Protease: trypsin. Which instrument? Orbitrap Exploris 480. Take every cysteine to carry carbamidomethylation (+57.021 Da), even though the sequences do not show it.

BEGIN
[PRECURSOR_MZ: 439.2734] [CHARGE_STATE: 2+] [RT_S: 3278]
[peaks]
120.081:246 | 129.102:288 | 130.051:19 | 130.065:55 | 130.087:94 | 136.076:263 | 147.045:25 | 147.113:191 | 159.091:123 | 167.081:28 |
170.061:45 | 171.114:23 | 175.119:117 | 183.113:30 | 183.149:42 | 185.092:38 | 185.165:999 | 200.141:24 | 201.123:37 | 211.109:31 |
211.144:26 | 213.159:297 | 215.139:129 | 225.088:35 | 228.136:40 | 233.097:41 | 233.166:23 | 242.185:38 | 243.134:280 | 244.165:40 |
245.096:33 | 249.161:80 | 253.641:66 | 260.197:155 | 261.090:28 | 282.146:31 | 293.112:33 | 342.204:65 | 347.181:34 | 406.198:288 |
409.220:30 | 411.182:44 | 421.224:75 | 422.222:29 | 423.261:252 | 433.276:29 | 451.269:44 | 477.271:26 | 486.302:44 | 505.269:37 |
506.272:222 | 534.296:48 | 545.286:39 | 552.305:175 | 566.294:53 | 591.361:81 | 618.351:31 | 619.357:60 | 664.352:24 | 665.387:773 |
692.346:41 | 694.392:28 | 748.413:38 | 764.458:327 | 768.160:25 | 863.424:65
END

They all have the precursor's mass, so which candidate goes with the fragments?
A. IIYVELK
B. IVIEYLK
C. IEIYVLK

Which one? B, IVIEYLK. Matched ions (b and y): 4 for A, 8 for B and 5 for C.

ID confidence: 99%
Peak annotations: y1-H2O at 129.10; y1-NH3 at 130.09; immonium Y at 136.08; y1 at 147.11; a2 at 185.17; b2 at 213.16; internal IE-CO at 215.14; y2-H2O at 242.19; internal IE at 243.13; y2 at 260.20; internal EY at 293.11; internal VIE at 342.20; internal IEY at 406.20; y3 at 423.26; internal VIEY at 505.27; y4-H2O at 534.30; y4 at 552.31; b5 at 618.35; y5 at 665.39; y6 at 764.46